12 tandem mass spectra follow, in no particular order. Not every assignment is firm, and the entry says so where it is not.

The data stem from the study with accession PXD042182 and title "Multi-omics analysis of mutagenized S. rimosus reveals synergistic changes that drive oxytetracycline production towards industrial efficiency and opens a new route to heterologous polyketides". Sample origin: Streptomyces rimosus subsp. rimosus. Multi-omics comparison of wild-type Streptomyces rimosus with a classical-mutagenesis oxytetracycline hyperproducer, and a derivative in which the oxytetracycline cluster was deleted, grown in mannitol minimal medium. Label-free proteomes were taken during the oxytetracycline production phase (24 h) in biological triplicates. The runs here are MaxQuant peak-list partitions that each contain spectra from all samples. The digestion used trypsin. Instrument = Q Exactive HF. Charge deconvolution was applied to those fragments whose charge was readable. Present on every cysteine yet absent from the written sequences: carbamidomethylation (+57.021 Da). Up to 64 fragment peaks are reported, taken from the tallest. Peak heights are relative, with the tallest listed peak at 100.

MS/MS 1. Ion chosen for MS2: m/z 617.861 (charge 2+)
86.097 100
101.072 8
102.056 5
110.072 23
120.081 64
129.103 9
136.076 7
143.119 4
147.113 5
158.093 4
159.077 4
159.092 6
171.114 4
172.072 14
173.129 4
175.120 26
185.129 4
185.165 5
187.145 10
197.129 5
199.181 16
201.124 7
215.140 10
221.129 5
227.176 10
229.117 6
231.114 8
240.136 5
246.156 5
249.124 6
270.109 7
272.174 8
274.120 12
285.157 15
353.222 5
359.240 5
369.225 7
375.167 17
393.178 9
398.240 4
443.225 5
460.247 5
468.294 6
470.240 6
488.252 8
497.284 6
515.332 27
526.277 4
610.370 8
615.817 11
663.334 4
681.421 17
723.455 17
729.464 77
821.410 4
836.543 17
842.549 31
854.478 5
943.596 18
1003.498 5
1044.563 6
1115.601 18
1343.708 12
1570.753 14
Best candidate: GSFTLITGVLAR
Chance of being right: 0.99
Calculated mass: 1233.7081 Da
Intensity explained: 59%
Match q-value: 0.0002
Protein: L-2,3-butanediol dehydrogenase (budC1, A0ABY3YYE2)
Measured neutral mass: 1233.707 Da
Fragment assignments: imm(L/I) at 86.10, imm(F) at 120.08, y1-NH3+ at 158.09, internal-TG at 159.08, y1+ at 175.12, internal-LA at 185.13, internal-TL-CO at 187.15, internal-TL-H2O at 197.13, internal-LI-CO at 199.18, internal-TL at 215.14, internal-FT-CO at 221.13, internal-LI at 227.18, internal-FT-H2O at 231.11, y2+ at 246.16, internal-FT at 249.12, b3-H2O+ at 274.12, y3+ at 359.24, b4-H2O+ at 375.17, b4+ at 393.18, b5-H2O+ at 488.25, y5+ at 515.33, y7+ at 729.46, y8+ at 842.55, y9+ at 943.60

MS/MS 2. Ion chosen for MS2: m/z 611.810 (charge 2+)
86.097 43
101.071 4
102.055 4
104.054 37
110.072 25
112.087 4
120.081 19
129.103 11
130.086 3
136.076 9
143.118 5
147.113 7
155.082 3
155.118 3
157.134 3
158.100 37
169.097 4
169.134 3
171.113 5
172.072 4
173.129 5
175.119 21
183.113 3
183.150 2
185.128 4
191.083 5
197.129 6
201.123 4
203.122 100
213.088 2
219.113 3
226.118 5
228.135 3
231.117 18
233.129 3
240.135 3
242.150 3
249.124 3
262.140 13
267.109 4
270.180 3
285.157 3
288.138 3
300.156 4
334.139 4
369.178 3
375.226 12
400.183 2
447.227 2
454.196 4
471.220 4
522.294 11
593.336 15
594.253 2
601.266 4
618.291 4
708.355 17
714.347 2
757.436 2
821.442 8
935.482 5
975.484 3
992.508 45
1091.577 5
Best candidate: MVGNLDAFLDK
Chance of being right: 0.99
Calculated mass: 1221.6064 Da
Intensity explained: 66%
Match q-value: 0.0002
Protein: Fibronectin-binding protein (FBP) (SRIMR7_15120, A0ABY3Z158)
Measured neutral mass: 1221.605 Da
Fragment assignments: imm(L/I) at 86.10, imm(M) at 104.05, imm(F) at 120.08, y1-H2O+ at 129.10, y1-NH3+ at 130.09, y1+ at 147.11, internal-GN at 172.07, a2+ at 203.12, internal-AF at 219.11, internal-NL at 228.14, b2+ at 231.12, y2+ at 262.14, internal-GNL at 285.16, b3+ at 288.14, internal-LDA at 300.16, internal-DAF at 334.14, y3+ at 375.23, internal-GNLD at 400.18, internal-LDAF at 447.23, y4+ at 522.29, y5+ at 593.34, y6+ at 708.36, y7+ at 821.44, y8+ at 935.48, y9-NH3+ at 975.48, y9+ at 992.51, y10+ at 1091.58

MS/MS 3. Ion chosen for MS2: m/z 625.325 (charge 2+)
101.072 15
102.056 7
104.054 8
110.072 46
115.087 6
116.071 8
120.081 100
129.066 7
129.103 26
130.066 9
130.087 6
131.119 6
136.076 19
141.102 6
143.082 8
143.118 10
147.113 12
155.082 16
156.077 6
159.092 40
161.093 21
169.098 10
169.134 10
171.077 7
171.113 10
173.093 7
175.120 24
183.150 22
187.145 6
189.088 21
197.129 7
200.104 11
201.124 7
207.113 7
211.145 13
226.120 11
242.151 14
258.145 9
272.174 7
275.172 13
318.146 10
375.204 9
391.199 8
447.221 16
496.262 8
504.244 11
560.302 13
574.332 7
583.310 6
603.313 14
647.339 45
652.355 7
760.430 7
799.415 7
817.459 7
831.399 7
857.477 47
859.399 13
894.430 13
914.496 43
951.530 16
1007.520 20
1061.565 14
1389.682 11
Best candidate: TSFGPISLGDQK
Chance of being right: 0.99
Calculated mass: 1248.6350 Da
Intensity explained: 54%
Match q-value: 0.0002
Protein: Pseudouridine synthase (rluB, A0ABY3ZAP9)
Measured neutral mass: 1248.635 Da
Fragment assignments: imm(Q) at 101.07, imm(F) at 120.08, y1-H2O+ at 129.10, y1-NH3+ at 130.09, internal-LG-CO at 143.12, y1+ at 147.11, internal-GP at 155.08, a2+ at 161.09, b2-H2O+ at 171.08, internal-LG at 171.11, internal-PI-CO at 183.15, b2+ at 189.09, internal-IS at 201.12, internal-PI at 211.15, y2-NH3+ at 258.15, y2+ at 275.17, b3-H2O+ at 318.15, y4+ at 447.22, y5+ at 560.30, internal-PISLGD at 583.31, b6+ at 603.31, y6+ at 647.34, y8+ at 857.48, y9+ at 914.50, y10+ at 1061.57

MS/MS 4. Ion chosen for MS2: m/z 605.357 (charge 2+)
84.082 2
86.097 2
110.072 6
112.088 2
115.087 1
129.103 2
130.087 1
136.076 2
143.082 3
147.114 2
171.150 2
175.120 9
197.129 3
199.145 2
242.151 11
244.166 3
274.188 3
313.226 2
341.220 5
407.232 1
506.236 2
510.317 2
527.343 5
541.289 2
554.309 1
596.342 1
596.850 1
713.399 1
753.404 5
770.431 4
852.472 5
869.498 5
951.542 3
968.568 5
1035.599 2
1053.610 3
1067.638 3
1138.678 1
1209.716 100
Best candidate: AAVVVNEPVRR
Chance of being right: 0.99
Calculated mass: 1208.6990 Da
Intensity explained: 82%
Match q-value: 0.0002
Protein: D-inositol 3-phosphate glycosyltransferase (SRIMR7_08435, A0ABY3Z0Y8)
Measured neutral mass: 1208.699 Da
Fragment assignments: imm(R-NH3) at 112.09, a2+ at 115.09, b2+ at 143.08, y1+ at 175.12, b3+ at 242.15, a4+ at 313.23, b4+ at 341.22, y4-NH3+ at 510.32, y4+ at 527.34, precursor-NH3++ at 596.85, y6-NH3+ at 753.40, y6+ at 770.43, y7-NH3+ at 852.47, y7+ at 869.50, y8-NH3+ at 951.54, y8+ at 968.57, b10+ at 1035.60, y9+ at 1067.64, y10+ at 1138.68, precursor+ at 1209.72

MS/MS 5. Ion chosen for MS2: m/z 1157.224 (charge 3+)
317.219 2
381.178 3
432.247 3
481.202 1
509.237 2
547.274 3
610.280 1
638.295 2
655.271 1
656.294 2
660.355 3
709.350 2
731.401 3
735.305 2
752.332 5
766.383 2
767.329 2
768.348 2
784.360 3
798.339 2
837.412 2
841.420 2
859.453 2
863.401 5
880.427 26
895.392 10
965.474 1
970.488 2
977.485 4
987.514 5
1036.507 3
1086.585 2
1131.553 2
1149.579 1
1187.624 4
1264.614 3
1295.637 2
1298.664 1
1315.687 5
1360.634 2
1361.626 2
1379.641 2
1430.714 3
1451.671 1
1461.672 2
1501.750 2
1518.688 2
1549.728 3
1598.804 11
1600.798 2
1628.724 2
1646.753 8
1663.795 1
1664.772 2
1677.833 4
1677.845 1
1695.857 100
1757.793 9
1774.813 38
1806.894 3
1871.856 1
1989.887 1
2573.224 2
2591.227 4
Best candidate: KPPGSGNQNPPGGGDTGQQPPADQTVQQALDDAVK
Chance of being right: 0.99
Calculated mass: 3468.6506 Da
Intensity explained: 81%
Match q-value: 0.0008
Protein: UPF0182 protein SRIMR7_13485 (SRIMR7_13485, A0ABY3YYN7)
Measured neutral mass: 3468.650 Da
Fragment assignments: y3+ at 317.22, internal-PPAD at 381.18, y4+ at 432.25, internal-PPGGGD at 481.20, internal-PPADQ at 509.24, y5+ at 547.27, internal-PPADQT at 610.28, y6+ at 660.36, y7+ at 731.40, b8+ at 766.38, y8+ at 859.45, b9-NH3+ at 863.40, b9+ at 880.43, y9-NH3+ at 970.49, b10+ at 977.49, y9+ at 987.51, y10+ at 1086.59, b12+ at 1131.55, y11+ at 1187.62, y26++ at 1295.64, y12-NH3+ at 1298.66, y12+ at 1315.69, b15+ at 1360.63, b28-NH3++ at 1361.63, y13+ at 1430.71, b16+ at 1461.67, y14+ at 1501.75, b17+ at 1518.69, y15+ at 1598.80, b18-H2O+ at 1628.72, b18+ at 1646.75, y16-H2O+ at 1677.85, y16+ at 1695.86, b19-NH3+ at 1757.79, b19+ at 1774.81, y17-NH3+ at 1806.89, b20+ at 1871.86, y26-NH3+ at 2573.22

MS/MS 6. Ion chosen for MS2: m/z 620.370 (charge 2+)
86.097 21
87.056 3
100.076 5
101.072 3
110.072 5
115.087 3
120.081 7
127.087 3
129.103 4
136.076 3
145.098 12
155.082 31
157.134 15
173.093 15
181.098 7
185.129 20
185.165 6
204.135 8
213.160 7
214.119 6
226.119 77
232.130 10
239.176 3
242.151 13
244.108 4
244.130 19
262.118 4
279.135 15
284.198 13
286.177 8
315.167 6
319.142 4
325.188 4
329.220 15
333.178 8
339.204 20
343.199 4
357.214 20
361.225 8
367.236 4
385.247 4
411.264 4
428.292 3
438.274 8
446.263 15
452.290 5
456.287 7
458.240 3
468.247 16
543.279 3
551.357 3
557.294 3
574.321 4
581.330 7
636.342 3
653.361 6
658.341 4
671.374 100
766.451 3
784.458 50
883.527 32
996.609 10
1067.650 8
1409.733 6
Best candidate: ATALVLPQLEGK
Chance of being right: 0.99
Calculated mass: 1238.7234 Da
Intensity explained: 82%
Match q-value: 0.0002
Protein: Glyceraldehyde-3-phosphate dehydrogenase 2 (gap2, A0ABY3Z951)
Measured neutral mass: 1238.725 Da
Fragment assignments: imm(L/I) at 86.10, imm(Q) at 101.07, y1-H2O+ at 129.10, a2+ at 145.10, b2-H2O+ at 155.08, internal-AL-CO at 157.13, b2+ at 173.09, internal-AL at 185.13, internal-LV-CO at 185.17, y2+ at 204.14, internal-LV at 213.16, b3-H2O+ at 226.12, internal-QL at 242.15, b3+ at 244.13, internal-ALV at 284.20, internal-TAL at 286.18, y3-H2O+ at 315.17, a4+ at 329.22, y3+ at 333.18, b4-H2O+ at 339.20, b4+ at 357.21, internal-TALV at 385.25, b5-H2O+ at 438.27, y4+ at 446.26, internal-LPQL at 452.29, b5+ at 456.29, internal-PQLE at 468.25, b6-H2O+ at 551.36, y5-NH3+ at 557.29, y5+ at 574.32, y6-H2O+ at 653.36, y6+ at 671.37, y7-H2O+ at 766.45, y7+ at 784.46, y8+ at 883.53, y9+ at 996.61, y10+ at 1067.65

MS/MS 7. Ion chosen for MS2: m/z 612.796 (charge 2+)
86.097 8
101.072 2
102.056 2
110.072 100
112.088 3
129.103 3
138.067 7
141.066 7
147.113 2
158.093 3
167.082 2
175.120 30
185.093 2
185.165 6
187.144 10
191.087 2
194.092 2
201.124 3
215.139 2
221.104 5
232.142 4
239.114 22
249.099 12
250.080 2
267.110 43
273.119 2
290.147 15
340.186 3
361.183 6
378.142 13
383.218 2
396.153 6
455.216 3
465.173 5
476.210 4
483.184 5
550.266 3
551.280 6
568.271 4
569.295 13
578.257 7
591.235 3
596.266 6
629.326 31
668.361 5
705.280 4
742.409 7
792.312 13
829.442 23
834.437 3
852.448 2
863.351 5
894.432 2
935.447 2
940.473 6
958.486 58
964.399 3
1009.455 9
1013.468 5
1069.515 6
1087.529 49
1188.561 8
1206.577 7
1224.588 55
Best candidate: HEESLPLEDR
Chance of being right: 0.99
Calculated mass: 1223.5782 Da
Intensity explained: 77%
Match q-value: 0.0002
Protein: Fibronectin-binding protein (FBP) (SRIMR7_15120, A0ABY3Z158)
Measured neutral mass: 1223.577 Da
Fragment assignments: imm(L/I) at 86.10, imm(E) at 102.06, imm(H) at 110.07, imm(R-NH3) at 112.09, y1-NH3+ at 158.09, y1+ at 175.12, internal-SL at 201.12, a2+ at 239.11, b2-H2O+ at 249.10, b2+ at 267.11, y2-NH3+ at 273.12, y2+ at 290.15, internal-PLE at 340.19, b3-H2O+ at 378.14, b3+ at 396.15, internal-PLED at 455.22, b4-H2O+ at 465.17, b4+ at 483.18, a5+ at 568.27, b5-H2O+ at 578.26, b5+ at 596.27, y5+ at 629.33, y6+ at 742.41, y7+ at 829.44, b8+ at 935.45, y8-H2O+ at 940.47, y8+ at 958.49, y9-H2O+ at 1069.52, y9+ at 1087.53, precursor+ at 1224.59

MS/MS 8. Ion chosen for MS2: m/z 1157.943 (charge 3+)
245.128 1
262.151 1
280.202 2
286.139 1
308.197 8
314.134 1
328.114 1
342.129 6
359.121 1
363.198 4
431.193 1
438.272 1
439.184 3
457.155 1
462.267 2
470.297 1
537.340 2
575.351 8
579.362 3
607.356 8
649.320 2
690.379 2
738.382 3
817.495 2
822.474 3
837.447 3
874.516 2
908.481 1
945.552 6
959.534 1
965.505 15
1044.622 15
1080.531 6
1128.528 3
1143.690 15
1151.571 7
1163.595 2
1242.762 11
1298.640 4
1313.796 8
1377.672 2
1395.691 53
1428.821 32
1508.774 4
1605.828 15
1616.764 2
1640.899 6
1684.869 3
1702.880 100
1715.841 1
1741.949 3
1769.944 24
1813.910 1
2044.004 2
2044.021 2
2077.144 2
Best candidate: ATALLHPLGAVVVADPDEPPLPFADGAFDLVTSR
Chance of being right: 0.99
Calculated mass: 3470.8086 Da
Intensity explained: 95%
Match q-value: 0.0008
Protein: Methyltransferase type 11 domain-containing protein (SRIMR7_18250, A0ABY3Z2W7)
Measured neutral mass: 3470.807 Da
Fragment assignments: y2-NH3+ at 245.13, y2+ at 262.15, internal-VAD at 286.14, internal-PPL at 308.20, internal-DPD at 328.11, internal-PDE at 342.13, y3+ at 363.20, internal-PFAD at 431.19, internal-PLGAV at 438.27, internal-PDEP at 439.18, internal-DPDE at 457.16, y4+ at 462.27, b5+ at 470.30, internal-PLGAVV at 537.34, y5+ at 575.35, a6+ at 579.36, b6+ at 607.36, internal-PDEPPL at 649.32, y6+ at 690.38, b8+ at 817.50, y7+ at 837.45, b9+ at 874.52, y8+ at 908.48, b10+ at 945.55, y9+ at 965.51, b11+ at 1044.62, y10+ at 1080.53, b12+ at 1143.69, y11+ at 1151.57, b13+ at 1242.76, y12+ at 1298.64, b14+ at 1313.80, y13-H2O+ at 1377.67, y13+ at 1395.69, b15+ at 1428.82, y14+ at 1508.77, y15+ at 1605.83, b17+ at 1640.90, y16-H2O+ at 1684.87, y16+ at 1702.88, a18+ at 1741.95, b18+ at 1769.94, y17-H2O+ at 1813.91, y19+ at 2044.00, b21+ at 2077.14

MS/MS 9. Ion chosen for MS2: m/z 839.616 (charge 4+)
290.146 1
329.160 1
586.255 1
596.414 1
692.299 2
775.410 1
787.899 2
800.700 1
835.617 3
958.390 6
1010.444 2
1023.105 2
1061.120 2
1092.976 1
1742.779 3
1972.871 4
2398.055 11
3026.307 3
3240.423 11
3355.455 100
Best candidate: DGRPGSGSEDGRPDTEPGSGPEGGRPGSGSGSEDR
Chance of being right: 0.60
Measured neutral mass: 3354.435 Da
Fragment assignments: y2+ at 290.15, b3+ at 329.16, b12++ at 586.26, b14++ at 692.30, b10+ at 958.39, b34+++ at 1061.12, y23++ at 1092.98, y19+ at 1742.78, y21+ at 1972.87, y25+ at 2398.06, y34+ at 3240.42, precursor+ at 3355.46

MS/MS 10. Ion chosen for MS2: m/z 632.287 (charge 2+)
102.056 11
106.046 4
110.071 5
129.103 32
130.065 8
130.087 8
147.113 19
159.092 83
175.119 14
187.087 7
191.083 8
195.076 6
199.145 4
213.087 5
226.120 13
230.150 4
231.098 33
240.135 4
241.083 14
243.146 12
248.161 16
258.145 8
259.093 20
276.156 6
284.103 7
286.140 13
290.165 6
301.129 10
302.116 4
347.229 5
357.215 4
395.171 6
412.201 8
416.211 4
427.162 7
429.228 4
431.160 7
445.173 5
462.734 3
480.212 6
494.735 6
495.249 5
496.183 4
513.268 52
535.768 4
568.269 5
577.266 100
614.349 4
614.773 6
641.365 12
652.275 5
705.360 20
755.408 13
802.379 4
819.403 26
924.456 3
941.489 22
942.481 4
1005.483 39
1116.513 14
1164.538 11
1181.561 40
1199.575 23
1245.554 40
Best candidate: EEWNKPGM[Oxidation]EK
Chance of being right: 0.99
Calculated mass: 1262.5601 Da
Intensity explained: 66%
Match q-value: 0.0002
Protein: Oligopeptide-binding protein OppA (oppA2, A0ABY3YZP0)
Measured neutral mass: 1262.559 Da
Fragment assignments: a1+ at 102.06, y1-H2O+ at 129.10, y1-NH3+ at 130.09, y1+ at 147.11, imm(W) at 159.09, a2+ at 231.10, b2-H2O+ at 241.08, internal-NK at 243.15, y2-H2O+ at 258.15, b2+ at 259.09, y2+ at 276.16, internal-WN at 301.13, internal-PGM[Oxidation] at 302.12, y4-CH4SO+ at 416.21, b3-H2O+ at 427.16, internal-WNK at 429.23, internal-PGM[Oxidation]E at 431.16, b3+ at 445.17, y4+ at 480.21, y8-NH3++ at 494.74, y5-CH4SO+ at 513.27, y5+ at 577.27, y6-CH4SO+ at 641.37, y6+ at 705.36, y7-CH4SO+ at 755.41, y7-NH3+ at 802.38, y7+ at 819.40, y8-CH4SO+ at 941.49, y8+ at 1005.48, y9-H2O+ at 1116.51

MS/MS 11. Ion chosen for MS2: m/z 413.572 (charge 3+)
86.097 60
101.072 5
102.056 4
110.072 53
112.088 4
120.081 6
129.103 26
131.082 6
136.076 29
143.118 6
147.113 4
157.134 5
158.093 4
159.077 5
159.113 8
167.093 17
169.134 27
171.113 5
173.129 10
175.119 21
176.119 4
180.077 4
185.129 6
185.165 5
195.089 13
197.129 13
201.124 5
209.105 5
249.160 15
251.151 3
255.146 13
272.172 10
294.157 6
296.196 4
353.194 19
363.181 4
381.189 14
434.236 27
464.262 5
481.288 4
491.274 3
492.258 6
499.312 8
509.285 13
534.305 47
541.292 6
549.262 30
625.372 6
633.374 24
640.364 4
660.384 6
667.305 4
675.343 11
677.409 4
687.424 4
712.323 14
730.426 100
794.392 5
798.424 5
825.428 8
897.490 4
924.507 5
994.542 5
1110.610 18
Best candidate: KSVGHPVVYPR
Chance of being right: 0.99
Calculated mass: 1237.6931 Da
Intensity explained: 54%
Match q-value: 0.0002
Protein: Citrate synthase (gltA2, A0ABY3Z882)
Measured neutral mass: 1237.694 Da
Fragment assignments: imm(H) at 110.07, imm(R-NH3) at 112.09, imm(Y) at 136.08, y1-NH3+ at 158.09, internal-GH-CO at 167.09, internal-PV-CO at 169.13, y1+ at 175.12, internal-GH at 195.09, internal-PV at 197.13, b5++ at 255.15, y2+ at 272.17, internal-VGH at 294.16, internal-PVV at 296.20, internal-SVGH at 381.19, a5+ at 481.29, b5-H2O+ at 491.27, b5-NH3+ at 492.26, b5+ at 509.29, y4+ at 534.31, y5+ at 633.37, y6+ at 730.43, y8+ at 924.51, y10+ at 1110.61

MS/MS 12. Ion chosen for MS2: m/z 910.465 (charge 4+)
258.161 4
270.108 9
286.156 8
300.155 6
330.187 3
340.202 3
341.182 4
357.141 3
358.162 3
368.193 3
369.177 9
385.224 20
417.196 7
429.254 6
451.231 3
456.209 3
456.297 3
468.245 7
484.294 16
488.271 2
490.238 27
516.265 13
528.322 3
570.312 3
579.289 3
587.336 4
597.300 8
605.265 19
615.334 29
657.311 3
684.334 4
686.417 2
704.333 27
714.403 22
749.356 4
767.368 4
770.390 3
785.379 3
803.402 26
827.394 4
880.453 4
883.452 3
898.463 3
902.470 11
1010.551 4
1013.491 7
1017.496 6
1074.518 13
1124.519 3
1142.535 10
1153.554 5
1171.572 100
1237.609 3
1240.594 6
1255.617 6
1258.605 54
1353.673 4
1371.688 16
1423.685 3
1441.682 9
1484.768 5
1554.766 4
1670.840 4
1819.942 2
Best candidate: VVWVMVPAGAATQSTIDELGELLSPGDVVVDGGNSR
Chance of being right: 0.90
Calculated mass: 3637.8298 Da
Intensity explained: 81%
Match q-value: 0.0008
Protein: 6-phosphogluconate dehydrogenase, decarboxylating (gnd, A0ABY3Z2N1)
Measured neutral mass: 3637.831 Da
Fragment assignments: internal-VW-CO at 258.16, internal-PGD at 270.11, internal-VW at 286.16, internal-ELG at 300.16, internal-VMV at 330.19, internal-SPGD at 357.14, internal-IDE at 358.16, internal-PAGAA at 368.19, internal-PGDV at 369.18, b3+ at 385.22, internal-WVM at 417.20, a4+ at 456.30, internal-PGDVV at 468.25, b4+ at 484.29, y5+ at 490.24, internal-VWVM at 516.27, a5+ at 587.34, y6+ at 605.27, b5+ at 615.33, y7+ at 704.33, b6+ at 714.40, y8+ at 803.40, y18-H2O++ at 883.45, y9+ at 902.47, b10+ at 1010.55, y10+ at 1017.50, y11+ at 1074.52, y12-H2O+ at 1153.55, y12+ at 1171.57, y13-H2O+ at 1240.59, y13+ at 1258.61, y14-H2O+ at 1353.67, y14+ at 1371.69, y15+ at 1484.77, y17+ at 1670.84